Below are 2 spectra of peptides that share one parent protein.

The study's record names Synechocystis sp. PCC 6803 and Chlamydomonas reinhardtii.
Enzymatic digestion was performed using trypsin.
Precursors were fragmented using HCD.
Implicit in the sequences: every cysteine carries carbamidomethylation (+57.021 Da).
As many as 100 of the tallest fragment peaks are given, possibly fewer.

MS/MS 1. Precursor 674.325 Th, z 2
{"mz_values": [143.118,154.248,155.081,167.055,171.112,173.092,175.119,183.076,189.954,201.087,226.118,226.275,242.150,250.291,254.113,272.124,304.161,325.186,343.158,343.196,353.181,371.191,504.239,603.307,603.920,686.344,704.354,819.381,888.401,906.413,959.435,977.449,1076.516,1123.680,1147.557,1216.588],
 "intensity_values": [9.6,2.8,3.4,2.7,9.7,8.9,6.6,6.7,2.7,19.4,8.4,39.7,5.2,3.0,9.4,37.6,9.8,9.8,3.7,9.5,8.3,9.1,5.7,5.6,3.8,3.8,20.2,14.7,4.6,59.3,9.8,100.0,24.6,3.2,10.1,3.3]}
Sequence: EAAVASDTVAEER
Chance of being right: 0.99
Fragment matches: 143.118 internal-AV-CO, 171.112 internal-AV, 173.092 a2, 175.119 y1, 183.076 b2-H2O, 201.087 b2, 242.150 internal-AAV, 254.113 b3-H2O, 272.124 b3, 304.161 y2, 343.196 a4, 353.181 b4-H2O, 371.191 b4, 504.239 y4, 603.307 y5, 686.344 y6-H2O, 704.354 y6, 819.381 y7, 888.401 y8-H2O, 906.413 y8, 959.435 y9-H2O, 977.449 y9, 1076.516 y10, 1147.557 y11

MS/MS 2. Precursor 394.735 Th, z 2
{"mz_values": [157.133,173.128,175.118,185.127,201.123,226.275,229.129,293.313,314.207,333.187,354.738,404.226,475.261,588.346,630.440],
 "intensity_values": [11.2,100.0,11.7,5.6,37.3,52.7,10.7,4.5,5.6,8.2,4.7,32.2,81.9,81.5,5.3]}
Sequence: SLLAASAR
Chance of being right: 0.99
Fragment matches: 157.133 internal-LA-CO, 173.128 a2, 175.118 y1, 185.127 internal-LA, 201.123 b2, 229.129 y2-NH3, 314.207 b3, 333.187 y3, 404.226 y4, 475.261 y5, 588.346 y6

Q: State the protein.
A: Uncharacterized protein (CHLRE_12g497350v5, A0A2K3D3G3, Chlamydomonas reinhardtii).